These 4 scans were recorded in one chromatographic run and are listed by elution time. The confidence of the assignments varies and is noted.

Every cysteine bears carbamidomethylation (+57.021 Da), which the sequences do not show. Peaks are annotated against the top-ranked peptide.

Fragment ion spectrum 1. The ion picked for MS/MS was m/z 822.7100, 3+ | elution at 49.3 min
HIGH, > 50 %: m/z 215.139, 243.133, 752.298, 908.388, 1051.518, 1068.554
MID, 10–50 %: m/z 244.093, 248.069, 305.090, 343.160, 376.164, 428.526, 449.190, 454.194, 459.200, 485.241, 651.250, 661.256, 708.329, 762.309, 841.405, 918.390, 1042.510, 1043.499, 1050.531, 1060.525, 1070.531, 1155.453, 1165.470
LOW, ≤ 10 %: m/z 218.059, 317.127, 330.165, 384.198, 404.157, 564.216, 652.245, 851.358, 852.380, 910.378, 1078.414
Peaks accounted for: y3+ +NCR (449.190), y4+ +D (564.216), y5+ +S (651.250), y6+ +T (752.298), y7+ +V (851.358), y8+ +G (908.388), y10+ +SC (1155.453), y5-H2O++ (317.127), b9-H2O+ (1051.518), int(SCG) (305.090), int(LES) (330.165), int(SCGV) (404.157)
Best candidate: [Acetyl]-SPCQLEALKLESCGVTSDNCR
ID confidence: 90%
Precursor error: +3.9 ppm; Matched intensity: 38%; Taxon: Homo sapiens

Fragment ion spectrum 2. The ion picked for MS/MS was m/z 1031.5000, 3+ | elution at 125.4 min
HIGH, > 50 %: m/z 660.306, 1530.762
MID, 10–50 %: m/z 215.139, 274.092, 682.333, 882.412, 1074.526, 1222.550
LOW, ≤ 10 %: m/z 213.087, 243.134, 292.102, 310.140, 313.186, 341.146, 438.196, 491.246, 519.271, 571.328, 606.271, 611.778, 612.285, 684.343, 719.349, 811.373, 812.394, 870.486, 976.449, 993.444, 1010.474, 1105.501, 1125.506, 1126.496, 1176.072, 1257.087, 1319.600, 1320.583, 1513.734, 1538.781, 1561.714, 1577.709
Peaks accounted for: y4+ (519.271), y5+ +Y (682.333), y6+ +E (811.373), y7+ +A (882.412), y8+ +Q (1010.474), y9+ +D (1125.506), y10+ +P (1222.550), y10++ (611.778), y11+ +P (1319.600), y11++ (660.306), y13+ +EL (1561.714), b10+ (1105.501), y8-NH3+ (993.444), int(PD) (213.087), int(IT) (215.139), int(EL) (243.134), int(PPD) (310.140), int(PDQ) (341.146), int(PPDQ) (438.196), y10++ 13C (612.285)
Best candidate: GDKNFITAEELRRELPPDQAEYCIAR as its M+1 isotope
ID confidence: 55%
Runners-up: GDKN[Deamidated]FITAEELRRELPPDQAEYCIAR (35%)
Either deamidation, or the instrument picked a heavier isotope.
Taxon: Homo sapiens

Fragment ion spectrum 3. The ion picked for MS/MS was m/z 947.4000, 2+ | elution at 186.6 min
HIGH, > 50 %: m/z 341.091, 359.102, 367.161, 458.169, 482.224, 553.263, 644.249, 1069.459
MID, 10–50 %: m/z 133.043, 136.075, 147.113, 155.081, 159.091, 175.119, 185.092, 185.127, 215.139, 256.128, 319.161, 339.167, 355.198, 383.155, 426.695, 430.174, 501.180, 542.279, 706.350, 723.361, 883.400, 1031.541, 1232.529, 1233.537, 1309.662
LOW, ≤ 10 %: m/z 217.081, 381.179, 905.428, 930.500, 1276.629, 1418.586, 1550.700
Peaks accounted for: y1+ +K (147.113), y3+ +GD (319.161), y4+ +Y (482.224), y5+ +A (553.263), y7+ +GI (723.361), y8+ +C (883.400), y10+ +GE (1069.459), y11+ +Y (1232.529), y12+ +W (1418.586), b2+ +Q[Deamidated]S (217.081), b3-H2O+ (359.102), b4-H2O+ (458.169), b5-H2O+ (644.249), int(IA) (185.127), imm. C(cam) (133.043), imm. Y (136.075), imm. W (159.091), y11+ 13C (1233.537)
Best candidate: Q[Deamidated]SCVWYGECGIAYGDK
ID confidence: 55%
Runners-up: QSCVWYGECGIAYGDK as its M+1 isotope (35%)
Either deamidation, or the instrument picked a heavier isotope.
Taxon: Homo sapiens

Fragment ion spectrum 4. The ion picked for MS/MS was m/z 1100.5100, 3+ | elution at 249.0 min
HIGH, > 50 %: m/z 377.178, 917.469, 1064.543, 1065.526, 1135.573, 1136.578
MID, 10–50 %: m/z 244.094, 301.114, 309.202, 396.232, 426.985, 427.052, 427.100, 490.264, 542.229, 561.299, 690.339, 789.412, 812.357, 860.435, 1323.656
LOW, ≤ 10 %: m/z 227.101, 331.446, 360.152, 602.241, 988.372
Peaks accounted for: y3+ +SDR (377.178), y4+ +I (490.264), y5+ +A (561.299), y6+ +E (690.339), y7+ +V (789.412), y8+ +A (860.435), y9+ +G (917.469), y10+ +F (1064.543), y11+ +A (1135.573), y3-NH3+ (360.152), int(DQ) (244.094), int(DQG) (301.114), y11+ 13C (1136.578)
Best candidate: QCPTIKEIRDQGSCGSCWAFGAVEAISDR as its M+1 isotope
ID confidence: 90%
Matched intensity: 71%; Taxon: Homo sapiens

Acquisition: The sample is from Homo sapiens. The sample: material: eutopic endometrial stromal cells; method: SILAC spike-in standard, Q Exactive LC-MS/MS. The fragmentation method was HCD.